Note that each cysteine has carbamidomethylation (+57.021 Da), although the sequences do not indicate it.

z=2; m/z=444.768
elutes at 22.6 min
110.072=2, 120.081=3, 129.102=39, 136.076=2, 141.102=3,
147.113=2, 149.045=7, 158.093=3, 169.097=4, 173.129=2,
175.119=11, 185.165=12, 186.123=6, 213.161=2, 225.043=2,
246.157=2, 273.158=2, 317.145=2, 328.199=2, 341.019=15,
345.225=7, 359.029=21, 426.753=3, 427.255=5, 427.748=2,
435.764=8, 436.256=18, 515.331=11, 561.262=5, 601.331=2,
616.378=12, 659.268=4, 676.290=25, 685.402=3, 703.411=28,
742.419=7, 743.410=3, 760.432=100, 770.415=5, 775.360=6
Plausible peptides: {"KGSTAVGIR": 0.99}
PTMs: none; Calculated mass: 887.5189 Da; Explained intensity: 58%; Cleavages seen: 7 of 8; Source protein: Proteasome subunit alpha type (psma8, Q6P0I2); Observed mass: 887.521 Da; Residues the ladder does not order: A5-V6
Identified fragments:
* 760.43 = y8
* 703.41 = y7
* 436.26 = p-NH3++
* 616.38 = y6
* 175.12 = y1
* 515.33 = y5
* 435.76 = p-H2O++
* 742.42 = y8-H2O
* 345.23 = y3
* 186.12 = b2
* 169.10 = b2-NH3
* 158.09 = y1-NH3
* 743.41 = y8-NH3
* 685.40 = y7-H2O
* 328.20 = y3-NH3
* 273.16 = b3
* 317.15 = GSTA internal
* 601.33 = b7

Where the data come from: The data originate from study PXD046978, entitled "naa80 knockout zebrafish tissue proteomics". This sample is of Danio rerio origin. The proteins had been digested by trypsin. Acquired on Orbitrap Exploris 480 with HCD.